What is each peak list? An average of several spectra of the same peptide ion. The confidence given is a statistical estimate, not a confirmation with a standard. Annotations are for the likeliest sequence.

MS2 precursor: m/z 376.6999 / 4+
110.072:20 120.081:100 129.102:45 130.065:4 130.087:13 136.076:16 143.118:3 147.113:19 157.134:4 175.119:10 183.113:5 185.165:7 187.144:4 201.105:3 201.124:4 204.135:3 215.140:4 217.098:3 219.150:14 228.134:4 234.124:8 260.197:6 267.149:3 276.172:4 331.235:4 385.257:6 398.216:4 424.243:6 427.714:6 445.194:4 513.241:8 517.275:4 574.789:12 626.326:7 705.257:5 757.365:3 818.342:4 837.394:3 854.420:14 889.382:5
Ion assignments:
| m/z | ion |
|---|---|
| 147.11 | y1 +K |
| 398.22 | y3 +NH |
| 513.24 | y4 +D |
| 626.33 | y5 +I |
| 757.37 | y6 +M |
| 854.42 | y7 +P |
| 427.71 | y7^2 |
| 228.13 | b2 +IN |
| 129.10 | y1-18 |
| 130.09 | y1-17 |
| 267.15 | y2-17 |
| 837.39 | y7-17 |
| 276.17 | FK internal |
| 110.07 | immonium H |
| 120.08 | immonium F |
Suggested sequence: INFFKPMIDNHK - 0.99
Calculated mass: 1502.7704 Da | Share of listed intensity explained: 63% | Backbone bonds with an ion: 7 of 11 | Taxon: Escherichia coli | Residues the ladder does not order: I1-N2, F3-K5, N10-H11

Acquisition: The material is from Escherichia coli. Fragmentation type: HCD.